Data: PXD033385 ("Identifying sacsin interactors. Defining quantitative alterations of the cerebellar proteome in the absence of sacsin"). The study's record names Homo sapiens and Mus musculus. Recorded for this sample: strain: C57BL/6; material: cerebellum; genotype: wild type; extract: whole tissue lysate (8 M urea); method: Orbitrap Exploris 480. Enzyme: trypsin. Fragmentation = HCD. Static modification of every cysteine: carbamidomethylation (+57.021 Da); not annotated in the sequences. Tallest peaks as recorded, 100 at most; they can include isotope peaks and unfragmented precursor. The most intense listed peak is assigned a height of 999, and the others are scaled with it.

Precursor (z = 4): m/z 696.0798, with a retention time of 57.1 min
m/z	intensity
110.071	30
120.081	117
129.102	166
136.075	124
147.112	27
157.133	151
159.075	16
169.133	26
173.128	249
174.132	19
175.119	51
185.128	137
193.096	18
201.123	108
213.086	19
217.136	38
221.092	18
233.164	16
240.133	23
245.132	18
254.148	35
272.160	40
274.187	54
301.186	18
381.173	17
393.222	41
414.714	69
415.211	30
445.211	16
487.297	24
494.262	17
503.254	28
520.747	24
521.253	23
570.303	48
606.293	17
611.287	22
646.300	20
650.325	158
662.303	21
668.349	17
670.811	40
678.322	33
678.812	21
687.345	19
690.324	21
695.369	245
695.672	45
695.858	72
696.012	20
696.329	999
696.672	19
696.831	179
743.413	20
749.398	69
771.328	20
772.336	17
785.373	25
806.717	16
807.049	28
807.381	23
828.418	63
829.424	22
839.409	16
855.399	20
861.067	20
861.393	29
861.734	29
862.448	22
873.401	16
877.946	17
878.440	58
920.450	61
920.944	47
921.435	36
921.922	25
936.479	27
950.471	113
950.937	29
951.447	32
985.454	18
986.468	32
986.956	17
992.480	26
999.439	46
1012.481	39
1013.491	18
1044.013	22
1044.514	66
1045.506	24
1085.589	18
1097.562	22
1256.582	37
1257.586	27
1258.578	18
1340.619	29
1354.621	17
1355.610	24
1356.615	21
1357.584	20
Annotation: 147.112 is y1+ | 301.186 is y3+ | 743.413 is y7+ | 1085.589 is y10+ | 862.448 is y16++ | 1044.013 is y19++ | 806.717 is y23+++ | 861.067 is y24+++ | 1340.619 is y25++ | 201.123 is b2+ | 129.102 is y1-H2O+ | 173.128 is a2+ | 254.148 is int. AVT-H2O | 272.160 is int. AVT | 110.071 is imm(H) | 136.075 is imm(Y) | 174.132 is a2+ isotope | 807.049 is y23+++ isotope | 807.381 is y23+++ 2nd isotope | 861.393 is y24+++ isotope | 861.734 is y24+++ 2nd isotope
ID: TVYGGGCSEM[Oxidation]LM[Oxidation]AHAVTQLANRTPGK [very likely]
PTMs: oxidation on M10 and oxidation on M12
Elemental formula: C115H189N35O39S3
Theoretical neutral mass: 2780.3044 Da
Error: -5.1 ppm
Matched intensity: 20%
Observed mass: 2780.290 Da
Stretches of unproven order: G4-C7, S8-M10, L11-V16, T17-L19, A20-T23, P24-G25